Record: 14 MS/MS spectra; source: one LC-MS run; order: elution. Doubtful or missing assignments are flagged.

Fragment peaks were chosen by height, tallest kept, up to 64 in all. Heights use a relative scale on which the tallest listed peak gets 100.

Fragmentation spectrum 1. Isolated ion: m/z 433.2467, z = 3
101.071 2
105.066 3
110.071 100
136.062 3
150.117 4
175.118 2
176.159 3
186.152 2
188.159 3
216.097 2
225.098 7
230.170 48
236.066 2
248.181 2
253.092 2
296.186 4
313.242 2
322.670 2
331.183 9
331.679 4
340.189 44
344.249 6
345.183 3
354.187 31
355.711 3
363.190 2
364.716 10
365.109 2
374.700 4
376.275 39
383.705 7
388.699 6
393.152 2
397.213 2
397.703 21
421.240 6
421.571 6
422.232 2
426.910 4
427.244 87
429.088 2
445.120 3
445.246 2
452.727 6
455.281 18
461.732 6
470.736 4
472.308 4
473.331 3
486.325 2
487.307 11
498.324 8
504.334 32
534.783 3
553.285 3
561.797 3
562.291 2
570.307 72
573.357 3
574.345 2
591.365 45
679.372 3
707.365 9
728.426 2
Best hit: none found

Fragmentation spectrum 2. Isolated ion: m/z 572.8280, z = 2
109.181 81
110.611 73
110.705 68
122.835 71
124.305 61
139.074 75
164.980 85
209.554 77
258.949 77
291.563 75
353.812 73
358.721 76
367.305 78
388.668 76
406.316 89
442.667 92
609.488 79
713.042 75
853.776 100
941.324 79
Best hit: unassigned

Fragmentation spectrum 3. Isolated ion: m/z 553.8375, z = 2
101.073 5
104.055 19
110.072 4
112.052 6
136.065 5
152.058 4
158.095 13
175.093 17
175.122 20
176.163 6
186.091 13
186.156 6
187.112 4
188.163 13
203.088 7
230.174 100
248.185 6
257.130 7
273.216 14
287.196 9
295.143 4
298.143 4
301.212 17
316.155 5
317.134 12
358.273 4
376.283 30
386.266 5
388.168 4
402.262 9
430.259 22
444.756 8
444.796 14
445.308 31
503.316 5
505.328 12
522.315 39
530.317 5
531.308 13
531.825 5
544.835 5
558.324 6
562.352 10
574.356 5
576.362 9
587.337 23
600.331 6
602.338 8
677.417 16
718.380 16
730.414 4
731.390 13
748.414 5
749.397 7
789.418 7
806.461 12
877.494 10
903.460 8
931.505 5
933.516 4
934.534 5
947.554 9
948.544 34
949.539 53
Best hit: (+229.16)-TAAGGSGK(+229.16) (speculative)
Ions assigned: a3+ at 445.308 | y1+ at 376.283 | b5+ at 587.337 | b7+ at 731.390 | b2+ at 402.262 | p-H2O++ at 544.835 | b4+ at 530.317 | y3-NH3+ at 503.316

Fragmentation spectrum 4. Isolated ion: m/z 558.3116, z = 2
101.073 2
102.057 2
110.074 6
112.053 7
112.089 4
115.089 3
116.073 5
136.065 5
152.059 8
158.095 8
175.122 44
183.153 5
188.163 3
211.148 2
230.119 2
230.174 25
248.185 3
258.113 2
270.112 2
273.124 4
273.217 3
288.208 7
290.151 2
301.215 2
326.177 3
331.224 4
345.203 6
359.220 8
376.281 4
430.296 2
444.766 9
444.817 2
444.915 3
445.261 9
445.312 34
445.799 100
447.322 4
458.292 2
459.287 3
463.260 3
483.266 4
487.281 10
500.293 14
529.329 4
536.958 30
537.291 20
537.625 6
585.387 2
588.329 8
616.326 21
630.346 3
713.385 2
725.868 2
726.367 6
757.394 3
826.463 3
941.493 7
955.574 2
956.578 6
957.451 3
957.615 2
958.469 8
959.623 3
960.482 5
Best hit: (+229.16)-EQEPLDR (tentative)
Ions assigned: y1+ at 175.122 | intact tag at 230.174 | b3+ at 616.326 | y4+ at 500.293 | b2+ at 487.281 | b1+ at 359.220 | a3+ at 588.329 | y1-NH3+ at 158.095 | b6+ at 941.493 | y2-NH3+ at 273.124 | immonium R-NH3 at 112.089 | a1+ at 331.224 | y4-NH3+ at 483.266 | a2+ at 459.287 | y6+ at 757.394 | int(PLD) at 326.177 | b5+ at 826.463 | immonium E at 102.057 | b4+ at 713.385 | y2+ at 290.151 | immonium Q at 101.073

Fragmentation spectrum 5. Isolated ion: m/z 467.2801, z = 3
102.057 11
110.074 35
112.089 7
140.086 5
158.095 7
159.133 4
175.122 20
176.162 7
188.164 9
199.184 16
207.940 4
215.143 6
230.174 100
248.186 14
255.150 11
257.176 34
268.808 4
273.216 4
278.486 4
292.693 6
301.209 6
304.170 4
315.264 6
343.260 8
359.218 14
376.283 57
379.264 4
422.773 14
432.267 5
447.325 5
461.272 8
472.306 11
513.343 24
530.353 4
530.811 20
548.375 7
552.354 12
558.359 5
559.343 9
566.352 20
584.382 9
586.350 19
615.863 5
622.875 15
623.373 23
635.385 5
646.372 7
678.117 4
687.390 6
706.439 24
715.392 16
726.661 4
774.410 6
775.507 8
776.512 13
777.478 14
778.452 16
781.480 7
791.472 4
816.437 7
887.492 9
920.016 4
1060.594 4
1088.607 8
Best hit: (+229.16)-ELNETAHK(+229.16) (good)
Matched intensity: 46%
Bond coverage: 7 of 7
Ions assigned: intact tag at 230.174 | y1+ at 376.283 | immonium H at 110.074 | y2++ at 257.176 | y2+ at 513.343 | b3+ at 586.350 | b4+ at 715.392 | b1+ at 359.218 | immonium E at 102.057 | b2+ at 472.306 | y3+ at 584.382 | b6+ at 887.492 | p-H2O+++ at 461.272 | b5+ at 816.437 | y3++ at 292.693 | a3+ at 558.359

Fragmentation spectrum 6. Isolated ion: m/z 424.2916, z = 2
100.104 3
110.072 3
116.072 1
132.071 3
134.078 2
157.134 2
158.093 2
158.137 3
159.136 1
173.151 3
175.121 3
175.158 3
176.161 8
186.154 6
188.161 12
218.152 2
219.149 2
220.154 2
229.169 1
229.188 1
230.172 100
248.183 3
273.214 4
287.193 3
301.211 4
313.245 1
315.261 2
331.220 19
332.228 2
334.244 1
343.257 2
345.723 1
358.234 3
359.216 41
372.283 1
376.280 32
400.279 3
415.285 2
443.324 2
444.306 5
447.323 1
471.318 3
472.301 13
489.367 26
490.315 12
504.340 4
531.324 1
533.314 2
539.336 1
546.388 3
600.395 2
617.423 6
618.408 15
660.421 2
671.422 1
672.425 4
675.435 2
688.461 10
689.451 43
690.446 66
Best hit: no reliable match

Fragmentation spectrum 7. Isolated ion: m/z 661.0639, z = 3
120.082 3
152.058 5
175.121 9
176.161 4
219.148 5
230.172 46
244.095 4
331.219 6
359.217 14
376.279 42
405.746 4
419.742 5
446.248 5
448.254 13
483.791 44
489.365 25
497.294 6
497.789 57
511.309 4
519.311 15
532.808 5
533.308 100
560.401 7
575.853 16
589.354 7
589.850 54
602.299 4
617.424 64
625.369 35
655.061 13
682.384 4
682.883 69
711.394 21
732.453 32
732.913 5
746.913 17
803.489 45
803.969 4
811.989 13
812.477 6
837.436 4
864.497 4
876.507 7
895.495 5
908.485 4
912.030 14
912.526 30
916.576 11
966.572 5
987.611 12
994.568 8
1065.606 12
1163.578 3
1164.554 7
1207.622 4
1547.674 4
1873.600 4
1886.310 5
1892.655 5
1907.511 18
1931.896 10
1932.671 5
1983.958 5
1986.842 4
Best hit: not identified

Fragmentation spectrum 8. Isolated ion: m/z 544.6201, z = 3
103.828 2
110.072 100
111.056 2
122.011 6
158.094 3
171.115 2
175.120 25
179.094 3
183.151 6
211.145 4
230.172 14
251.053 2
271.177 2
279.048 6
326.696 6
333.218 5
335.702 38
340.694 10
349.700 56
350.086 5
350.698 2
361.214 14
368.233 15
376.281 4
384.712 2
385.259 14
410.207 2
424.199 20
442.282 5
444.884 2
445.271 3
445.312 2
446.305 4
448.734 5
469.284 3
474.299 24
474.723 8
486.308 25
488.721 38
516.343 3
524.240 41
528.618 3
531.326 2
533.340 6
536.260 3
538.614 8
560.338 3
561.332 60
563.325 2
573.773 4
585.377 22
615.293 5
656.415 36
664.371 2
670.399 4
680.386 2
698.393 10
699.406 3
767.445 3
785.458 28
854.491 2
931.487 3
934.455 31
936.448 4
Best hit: [+229.1629]-MLSHC[+45.9877]EAVTPIR (good)
Ions assigned: immonium H at 110.072 | b3+ at 561.332 | b4++ at 349.700 | b7++ at 524.240 | b6++ at 488.721 | y6+ at 656.415 | y8+ at 934.455 | y7+ at 785.458 | y1+ at 175.120 | y4+ at 486.308 | b2+ at 474.299 | y5+ at 585.377 | b5++ at 424.199 | y3-NH3+ at 368.233 | y3+ at 385.259 | intact tag at 230.172 | b1+ at 361.214 | b4-H2O++ at 340.694 | b4+ at 698.393 | p-H2O+++ at 538.614 | int(C[+45.9877]E) at 279.048 | int(PI-CO) at 183.151 | a3+ at 533.340 | b9-H2O++ at 615.293 | int(C[+45.9877]EA) at 350.086 | a1+ at 333.218 | b8++ at 573.773 | int(PI) at 211.145 | a4+ at 670.399 | a2+ at 446.305 | y9++ at 536.260 | y4-NH3+ at 469.284 | y7-H2O+ at 767.445 | y1-NH3+ at 158.094 | y2-NH3+ at 271.177 | b4-H2O+ at 680.386 | int(AV) at 171.115 | int(C[+45.9877]E-CO) at 251.053

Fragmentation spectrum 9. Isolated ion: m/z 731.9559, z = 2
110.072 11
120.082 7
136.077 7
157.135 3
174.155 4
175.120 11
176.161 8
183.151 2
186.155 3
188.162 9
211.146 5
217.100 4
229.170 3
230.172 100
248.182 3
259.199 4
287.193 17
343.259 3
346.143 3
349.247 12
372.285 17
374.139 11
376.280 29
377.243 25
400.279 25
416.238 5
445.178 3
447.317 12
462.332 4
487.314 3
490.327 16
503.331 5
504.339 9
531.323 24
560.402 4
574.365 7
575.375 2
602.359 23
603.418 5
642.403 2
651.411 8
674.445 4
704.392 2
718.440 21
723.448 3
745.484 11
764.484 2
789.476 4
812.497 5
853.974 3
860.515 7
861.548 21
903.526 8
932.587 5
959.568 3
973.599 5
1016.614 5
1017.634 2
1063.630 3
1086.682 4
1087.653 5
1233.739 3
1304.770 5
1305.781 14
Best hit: (+229.16)-FLLDANLAK(+229.16) (good)
Matched intensity: 48%
Bond coverage: 8 of 8
Ions assigned: intact tag at 230.172 | y1+ at 376.280 | b1+ at 377.243 | b4+ at 718.440 | b2+ at 490.327 | a1+ at 349.247 | y2+ at 447.317 | y5+ at 745.484 | b6+ at 903.526 | immonium F at 120.082 | y6+ at 860.515 | y7+ at 973.599 | b3+ at 603.418 | b8+ at 1087.653 | b7+ at 1016.614 | y8+ at 1086.682 | y4+ at 674.445 | b5+ at 789.476 | y3+ at 560.402 | a2+ at 462.332 | p-NH3++ at 723.448

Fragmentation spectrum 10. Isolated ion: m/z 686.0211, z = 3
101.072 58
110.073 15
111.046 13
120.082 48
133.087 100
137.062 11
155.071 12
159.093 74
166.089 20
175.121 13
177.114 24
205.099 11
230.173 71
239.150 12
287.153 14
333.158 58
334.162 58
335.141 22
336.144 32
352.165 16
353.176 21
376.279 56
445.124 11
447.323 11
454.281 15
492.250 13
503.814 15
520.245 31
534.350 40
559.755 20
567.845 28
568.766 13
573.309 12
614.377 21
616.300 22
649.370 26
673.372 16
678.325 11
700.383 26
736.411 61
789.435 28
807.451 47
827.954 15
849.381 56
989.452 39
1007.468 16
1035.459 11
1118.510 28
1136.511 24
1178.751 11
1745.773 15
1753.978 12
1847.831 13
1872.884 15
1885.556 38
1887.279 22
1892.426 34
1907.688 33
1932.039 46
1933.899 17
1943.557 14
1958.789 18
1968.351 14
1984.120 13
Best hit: [+229.1629]-GIANDC[+45.9877]WTLASDSAK[+229.1629] (good)
Ions assigned: immonium W at 159.093 | intact tag at 230.173 | y5+ at 736.411 | y1+ at 376.279 | b6+ at 849.381 | y6+ at 807.451 | y3+ at 534.350 | y6-H2O+ at 789.435 | b8-H2O+ at 1118.510 | y4+ at 649.370 | b5+ at 700.383 | b8+ at 1136.511 | a7+ at 1007.468 | b7+ at 1035.459

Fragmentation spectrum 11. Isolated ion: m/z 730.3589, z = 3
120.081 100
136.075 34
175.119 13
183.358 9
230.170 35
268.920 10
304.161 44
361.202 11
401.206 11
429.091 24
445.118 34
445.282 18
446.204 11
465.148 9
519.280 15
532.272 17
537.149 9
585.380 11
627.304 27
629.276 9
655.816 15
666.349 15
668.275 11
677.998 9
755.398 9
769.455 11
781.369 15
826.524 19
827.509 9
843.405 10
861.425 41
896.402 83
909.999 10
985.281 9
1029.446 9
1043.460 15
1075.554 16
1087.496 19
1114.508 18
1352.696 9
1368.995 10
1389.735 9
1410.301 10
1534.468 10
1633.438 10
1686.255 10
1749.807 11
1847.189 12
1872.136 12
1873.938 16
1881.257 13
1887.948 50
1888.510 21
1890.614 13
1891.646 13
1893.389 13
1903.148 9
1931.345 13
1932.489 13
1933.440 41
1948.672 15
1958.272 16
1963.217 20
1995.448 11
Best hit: (+229.16)-MASFDDFATLESLIDER (good)
Matched intensity: 36%
Bond coverage: 10 of 16
Ions assigned: immonium F at 120.081 | b6+ at 896.402 | y2+ at 304.161 | y7+ at 861.425 | intact tag at 230.170 | b8+ at 1114.508 | y4+ at 532.272 | y9+ at 1075.554 | b5+ at 781.369 | b7+ at 1043.460 | b4+ at 666.349 | b3+ at 519.280 | y1+ at 175.119

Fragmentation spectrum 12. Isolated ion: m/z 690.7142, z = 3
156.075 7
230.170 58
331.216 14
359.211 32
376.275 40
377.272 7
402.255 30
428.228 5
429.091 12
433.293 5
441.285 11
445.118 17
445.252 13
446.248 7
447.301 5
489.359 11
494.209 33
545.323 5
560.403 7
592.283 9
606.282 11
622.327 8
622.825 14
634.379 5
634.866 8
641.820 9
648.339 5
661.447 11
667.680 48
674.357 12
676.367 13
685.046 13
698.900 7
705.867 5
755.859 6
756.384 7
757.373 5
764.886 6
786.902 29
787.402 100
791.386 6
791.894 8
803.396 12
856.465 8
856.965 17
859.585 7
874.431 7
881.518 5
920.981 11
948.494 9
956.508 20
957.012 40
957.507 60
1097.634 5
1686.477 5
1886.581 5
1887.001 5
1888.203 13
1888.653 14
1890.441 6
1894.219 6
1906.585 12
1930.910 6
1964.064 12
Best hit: unassigned

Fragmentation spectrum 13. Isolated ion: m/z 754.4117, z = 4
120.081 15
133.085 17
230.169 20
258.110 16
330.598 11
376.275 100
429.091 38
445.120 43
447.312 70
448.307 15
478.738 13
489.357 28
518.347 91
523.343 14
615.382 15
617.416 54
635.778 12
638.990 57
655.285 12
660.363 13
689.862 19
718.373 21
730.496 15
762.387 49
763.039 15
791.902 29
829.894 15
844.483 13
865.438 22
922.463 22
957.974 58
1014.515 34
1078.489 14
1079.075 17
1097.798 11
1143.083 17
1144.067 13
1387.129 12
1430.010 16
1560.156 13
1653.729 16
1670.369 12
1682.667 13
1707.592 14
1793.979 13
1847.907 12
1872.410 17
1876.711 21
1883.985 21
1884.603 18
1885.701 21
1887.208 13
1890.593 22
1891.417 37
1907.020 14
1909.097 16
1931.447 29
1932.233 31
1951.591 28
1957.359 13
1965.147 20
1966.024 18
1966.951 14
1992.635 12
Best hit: (+229.16)-TADVHSPEQLAGFFNAIQELVAAK(+229.16) (good)
Matched intensity: 39%
Bond coverage: 12 of 23
Ions assigned: y1+ at 376.275 | y3+ at 518.347 | y2+ at 447.312 | b16++ at 957.974 | y4+ at 617.416 | b17++ at 1014.515 | b13++ at 791.902 | b14++ at 865.438 | b15++ at 922.463 | b12++ at 718.373 | intact tag at 230.169 | b11++ at 689.862 | b19++ at 1143.083 | immonium F at 120.081 | y5+ at 730.496

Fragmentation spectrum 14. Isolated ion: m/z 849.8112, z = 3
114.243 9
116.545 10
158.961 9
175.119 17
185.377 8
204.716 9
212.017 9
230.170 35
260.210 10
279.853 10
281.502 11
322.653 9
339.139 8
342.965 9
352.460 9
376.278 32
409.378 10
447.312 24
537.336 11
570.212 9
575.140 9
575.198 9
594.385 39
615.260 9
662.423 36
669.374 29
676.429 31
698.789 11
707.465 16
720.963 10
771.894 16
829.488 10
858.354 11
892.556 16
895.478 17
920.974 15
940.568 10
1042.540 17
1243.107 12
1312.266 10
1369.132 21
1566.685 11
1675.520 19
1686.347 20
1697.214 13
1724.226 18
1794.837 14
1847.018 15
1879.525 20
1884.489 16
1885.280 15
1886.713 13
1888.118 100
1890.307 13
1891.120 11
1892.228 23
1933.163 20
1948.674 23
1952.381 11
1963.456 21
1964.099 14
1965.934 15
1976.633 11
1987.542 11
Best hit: (+229.16)-VQPDPEFTASQLLNALFAK(+229.16) (good)
Matched intensity: 21%
Bond coverage: 8 of 18
Ions assigned: y3+ at 594.385 | intact tag at 230.170 | y1+ at 376.278 | b4+ at 669.374 | y2+ at 447.312 | b6+ at 895.478 | b7+ at 1042.540 | y4+ at 707.465 | y6+ at 892.556

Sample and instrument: Digestion enzyme: trypsin. Fragmentation was done with HCD.